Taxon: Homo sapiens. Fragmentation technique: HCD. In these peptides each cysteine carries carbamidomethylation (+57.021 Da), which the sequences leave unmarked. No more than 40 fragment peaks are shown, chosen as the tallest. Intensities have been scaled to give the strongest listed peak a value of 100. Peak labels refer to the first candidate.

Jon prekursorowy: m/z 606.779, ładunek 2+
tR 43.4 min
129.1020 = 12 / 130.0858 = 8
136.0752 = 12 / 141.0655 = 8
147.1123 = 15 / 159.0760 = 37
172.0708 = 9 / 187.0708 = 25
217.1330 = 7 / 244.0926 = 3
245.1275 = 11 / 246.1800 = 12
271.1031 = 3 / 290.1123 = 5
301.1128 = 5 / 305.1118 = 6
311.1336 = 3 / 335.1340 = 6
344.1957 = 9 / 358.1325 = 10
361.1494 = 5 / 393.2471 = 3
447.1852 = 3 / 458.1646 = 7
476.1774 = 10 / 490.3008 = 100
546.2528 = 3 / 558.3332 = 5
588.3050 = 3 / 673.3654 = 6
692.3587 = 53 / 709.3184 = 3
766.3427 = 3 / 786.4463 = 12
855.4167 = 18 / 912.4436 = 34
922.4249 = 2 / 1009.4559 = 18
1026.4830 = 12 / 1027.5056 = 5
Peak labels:
y1-H2O+: 129.1020
y1-NH3+: 130.0858
imm. Y: 136.0752
y1+: 147.1123
a2+: 159.0760
int NG: 172.0708
b2+: 187.0708
int PF-CO: 217.1330
int PF: 245.1275
y2+: 246.1800
b3+: 301.1128
int NGY: 335.1340
int PFV: 344.1957
b4+: 358.1325
y3+: 393.2471
int SDPF: 447.1852
y4+: 490.3008
y5-NH3+: 588.3050
y6+: 692.3587
y7+: 855.4167
y8+: 912.4436
y9-NH3+: 1009.4559
y9+: 1026.4830
Call: DANGYSDPFVK
Assignment confidence: secure, 99%
Molecular formula: C54H77N13O19
Theoretical neutral mass: 1211.5459 Da
Bonds covered: 8 of 10
From protein: Rabphilin-3A (RPH3A, Q9Y2J0)
Species: Homo sapiens
Neutral mass: 1211.543 Da
Stretches of unproven order: D1-A2, S6-D7